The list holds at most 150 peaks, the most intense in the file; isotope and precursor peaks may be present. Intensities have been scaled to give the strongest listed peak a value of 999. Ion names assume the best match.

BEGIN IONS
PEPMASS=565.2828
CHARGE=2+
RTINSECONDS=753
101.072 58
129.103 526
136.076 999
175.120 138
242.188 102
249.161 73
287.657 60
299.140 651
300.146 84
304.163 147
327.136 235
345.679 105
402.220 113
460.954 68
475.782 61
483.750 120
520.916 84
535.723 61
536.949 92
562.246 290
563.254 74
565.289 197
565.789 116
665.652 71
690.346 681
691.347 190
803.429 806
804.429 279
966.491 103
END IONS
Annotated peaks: y1+ +R (175.120), y2+ +E (304.163), y4+ +EE (562.246), y5+ +K (690.346), y5++ (345.679), y6+ +L (803.429), y6++ (402.220), y7+ +Y (966.491), y7++ (483.750), b2+ +YY (327.136), a2+ (299.140), int LK (242.188), Y immonium (136.076), a2+ 13C (300.146), y4+ 13C (563.254), y5+ 13C (691.347), y6+ 13C (804.429)
Match: YYLKEEER (prob. 0.99)
Mods: none; Precursor mass error: +5.2 ppm; Explained intensity: 78%; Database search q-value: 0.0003; Protein: Large ribosomal subunit protein bL27m (MRP7, P12687); Neutral mass: 1128.551 Da; Residues the ladder does not order: none

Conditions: The sample was taken from Saccharomyces cerevisiae. The protein sample was treated with trypsin for digestion. Fragmentation by HCD.